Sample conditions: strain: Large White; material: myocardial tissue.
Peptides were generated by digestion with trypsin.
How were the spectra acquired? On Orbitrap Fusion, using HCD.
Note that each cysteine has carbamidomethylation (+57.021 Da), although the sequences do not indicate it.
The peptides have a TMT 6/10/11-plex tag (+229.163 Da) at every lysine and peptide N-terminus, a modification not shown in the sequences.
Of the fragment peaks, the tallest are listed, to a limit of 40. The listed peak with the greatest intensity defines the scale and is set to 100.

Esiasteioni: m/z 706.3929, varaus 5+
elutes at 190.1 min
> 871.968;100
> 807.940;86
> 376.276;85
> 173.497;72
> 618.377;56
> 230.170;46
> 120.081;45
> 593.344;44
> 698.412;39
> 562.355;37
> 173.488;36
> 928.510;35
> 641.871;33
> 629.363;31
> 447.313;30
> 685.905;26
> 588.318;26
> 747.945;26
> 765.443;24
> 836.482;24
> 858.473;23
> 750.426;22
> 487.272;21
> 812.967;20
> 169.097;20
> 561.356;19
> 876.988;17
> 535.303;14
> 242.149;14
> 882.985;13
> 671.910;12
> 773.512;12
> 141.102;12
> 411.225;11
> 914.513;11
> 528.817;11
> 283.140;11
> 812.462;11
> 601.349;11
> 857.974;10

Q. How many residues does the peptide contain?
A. Residue count: 27.

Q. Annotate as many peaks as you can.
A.
| m/z | ion |
|---|---|
| 120.081 | imm(F) |
| 141.102 | int PA-CO |
| 169.097 | int PA |
| 230.170 | tag ion |
| 242.149 | int QI |
| 283.140 | int ANP |
| 376.276 | y1 |
| 411.225 | int PALE |
| 447.313 | y2 |
| 487.272 | b2 |
| 561.356 | y3 |
| 588.318 | b3 |
| 601.349 | y4-NH3 |
| 618.377 | y4 |
| 629.363 | b8++ |
| 685.905 | b9++ |
| 750.426 | b10++ |
| 765.443 | y5 |
| 807.940 | b11++ |
| 836.482 | y6 |
| 871.968 | b12++ |
| 928.510 | b13++ |

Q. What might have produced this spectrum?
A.
#1 EQTPGKGTLEDQIIQANPALEAFGNAK 99%

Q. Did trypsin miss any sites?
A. Missed cleavage count: 1; located after K6.

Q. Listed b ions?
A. b2, b3, b8, b9, b10, b11, b12 and b13.

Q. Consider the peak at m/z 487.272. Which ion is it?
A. What appears at m/z 487.272 is b2, namely the first 2 residues (EQ), charge 1+.